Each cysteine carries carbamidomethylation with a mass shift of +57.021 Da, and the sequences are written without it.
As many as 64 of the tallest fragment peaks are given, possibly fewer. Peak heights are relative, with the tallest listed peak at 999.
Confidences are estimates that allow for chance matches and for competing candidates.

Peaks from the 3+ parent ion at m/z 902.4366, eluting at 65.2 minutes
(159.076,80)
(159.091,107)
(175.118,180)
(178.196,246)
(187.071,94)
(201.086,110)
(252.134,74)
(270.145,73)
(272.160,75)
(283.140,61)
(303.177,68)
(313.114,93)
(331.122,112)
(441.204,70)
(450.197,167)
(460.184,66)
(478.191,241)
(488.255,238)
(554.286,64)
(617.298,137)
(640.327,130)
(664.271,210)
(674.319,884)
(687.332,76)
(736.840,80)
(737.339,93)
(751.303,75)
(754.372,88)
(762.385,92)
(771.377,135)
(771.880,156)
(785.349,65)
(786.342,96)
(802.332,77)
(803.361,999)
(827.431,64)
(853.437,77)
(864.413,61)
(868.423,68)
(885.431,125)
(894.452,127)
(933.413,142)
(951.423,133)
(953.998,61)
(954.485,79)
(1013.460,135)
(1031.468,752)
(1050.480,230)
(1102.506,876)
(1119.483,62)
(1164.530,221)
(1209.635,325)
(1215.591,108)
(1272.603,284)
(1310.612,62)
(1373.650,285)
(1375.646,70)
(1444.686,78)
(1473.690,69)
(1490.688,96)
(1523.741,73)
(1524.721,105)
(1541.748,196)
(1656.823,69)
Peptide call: DASGFWSSLVNPATGLAEVEGENAQR
Conf.: 0.99
PTMs: none | Calculated monoisotopic mass: 2704.2729 Da | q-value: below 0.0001 | Protein's organism: Homo sapiens | Order not fixed by the main ion series: D1-A2, S3-G4, S8-L9, E18-V19, N23-A24
Peaks accounted for:
mz,ion
175.118,y1
303.177,y2
488.255,y4
617.298,y5
674.319,y6
803.361,y7
1031.468,y9
1102.506,y10
1215.591,y11
1272.603,y12
1373.650,y13
687.332,y13^2
1444.686,y14
1541.748,y15
771.377,y15^2
187.071,b2
331.122,b4
478.191,b5
664.271,b6
751.303,b7
951.423,b9
1050.480,b10
1164.530,b11
1490.688,b15
785.349,y7-18
786.342,y7-17
1013.460,y9-18
1523.741,y15-18
1524.721,y15-17
313.114,b4-18
460.184,b5-18
933.413,b9-18
159.076,a2
450.197,a5
201.086,internal AE
252.134,internal PAT-18
270.145,internal PAT
272.160,internal TGL
283.140,internal NPA
159.091,immonium W
771.880,y15^2 iso1

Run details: Organism: Homo sapiens. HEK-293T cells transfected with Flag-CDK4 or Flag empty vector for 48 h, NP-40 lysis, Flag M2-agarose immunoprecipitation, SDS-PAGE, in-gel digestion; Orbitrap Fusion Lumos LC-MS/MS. Cleavage enzyme: trypsin. MS2 spectra: HCD, acquired on Orbitrap Fusion Lumos.